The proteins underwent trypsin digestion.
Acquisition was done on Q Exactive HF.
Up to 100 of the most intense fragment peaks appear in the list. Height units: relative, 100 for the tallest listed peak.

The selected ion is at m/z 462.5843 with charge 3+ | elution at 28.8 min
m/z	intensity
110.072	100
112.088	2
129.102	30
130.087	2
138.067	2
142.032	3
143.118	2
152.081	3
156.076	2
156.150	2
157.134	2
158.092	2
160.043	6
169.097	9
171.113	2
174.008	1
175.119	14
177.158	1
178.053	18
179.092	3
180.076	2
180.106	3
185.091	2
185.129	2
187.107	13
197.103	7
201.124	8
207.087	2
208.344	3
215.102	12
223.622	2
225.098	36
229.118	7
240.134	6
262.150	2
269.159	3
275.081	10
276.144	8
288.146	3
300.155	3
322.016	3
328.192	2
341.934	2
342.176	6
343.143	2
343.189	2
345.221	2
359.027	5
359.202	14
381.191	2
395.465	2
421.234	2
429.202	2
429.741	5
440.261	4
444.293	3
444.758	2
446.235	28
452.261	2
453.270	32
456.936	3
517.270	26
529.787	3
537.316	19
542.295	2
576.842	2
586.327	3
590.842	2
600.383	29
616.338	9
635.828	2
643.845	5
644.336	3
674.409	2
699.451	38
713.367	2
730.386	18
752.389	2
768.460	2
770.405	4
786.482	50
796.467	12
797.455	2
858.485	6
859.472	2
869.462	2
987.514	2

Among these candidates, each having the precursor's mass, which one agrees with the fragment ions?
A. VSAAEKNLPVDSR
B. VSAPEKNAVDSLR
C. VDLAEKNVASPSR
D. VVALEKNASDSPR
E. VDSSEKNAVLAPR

(C)
The counts of b and y ions that match are 5 for A, 3 for B, 19 for C, 4 for D and 4 for E.

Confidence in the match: 0.99
Annotated peaks: imm. R-NH3 = 112.088, y1-NH3 = 158.092, y1 = 175.119, y3++ = 180.106, a2 = 187.107, b2 = 215.102, y4++ = 223.622, y2 = 262.150, y6-NH3++ = 300.155, b3 = 328.192, y3-NH3 = 342.176, y3 = 359.202, y8-NH3++ = 421.234, y4-NH3 = 429.202, y8++ = 429.741, y4 = 446.235, y5 = 517.270, y10++ = 529.787, y11++ = 586.327, y6 = 616.338, y12++ = 643.845, y7-NH3 = 713.367, y7 = 730.386, b7-H2O = 752.389, b7 = 770.405, y8 = 858.485, b8 = 869.462, y9 = 987.514